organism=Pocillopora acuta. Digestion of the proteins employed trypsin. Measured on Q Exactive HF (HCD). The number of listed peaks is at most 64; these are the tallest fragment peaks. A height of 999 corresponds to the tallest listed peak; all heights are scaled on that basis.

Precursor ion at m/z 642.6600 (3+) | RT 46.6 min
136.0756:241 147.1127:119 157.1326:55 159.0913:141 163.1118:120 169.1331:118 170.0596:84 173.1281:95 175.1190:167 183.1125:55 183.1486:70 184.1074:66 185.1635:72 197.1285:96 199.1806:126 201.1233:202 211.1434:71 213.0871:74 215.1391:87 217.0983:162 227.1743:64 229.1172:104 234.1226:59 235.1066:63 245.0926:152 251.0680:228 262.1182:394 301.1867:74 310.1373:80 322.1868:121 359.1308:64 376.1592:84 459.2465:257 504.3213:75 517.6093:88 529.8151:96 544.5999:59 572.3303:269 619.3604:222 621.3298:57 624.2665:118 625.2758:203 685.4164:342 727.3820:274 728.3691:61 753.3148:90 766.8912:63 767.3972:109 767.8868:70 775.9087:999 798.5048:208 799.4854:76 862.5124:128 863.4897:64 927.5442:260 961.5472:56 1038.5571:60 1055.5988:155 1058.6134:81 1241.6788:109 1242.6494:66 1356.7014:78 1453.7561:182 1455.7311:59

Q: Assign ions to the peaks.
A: y1 +R at 175.12 | y2 +F at 322.19 | y3 +H at 459.25 | y4 +L at 572.33 | y5 +L at 685.42 | y6 +I at 798.50 | y7 +E at 927.54 | y8 +Q at 1055.60 | y9 +W at 1241.68 | y10 +D at 1356.70 | y11 +P at 1453.76 | y11++ at 727.38 | y12++ +P at 775.91 | y12+++ at 517.61 | b2 +FN at 262.12 | b3 +N at 376.16 | y12-NH3++ at 767.40 | b2-NH3 at 245.09 | b3-NH3 at 359.13 | a2 at 234.12 | internal-IL-CO at 199.18 | internal-PD at 213.09 | internal-IL at 227.17 | internal-PPD at 310.14 | internal-PPDWQE at 753.31 | imm. W at 159.09

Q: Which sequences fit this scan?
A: {"FNNPPDWQEILLHFR": "99%"}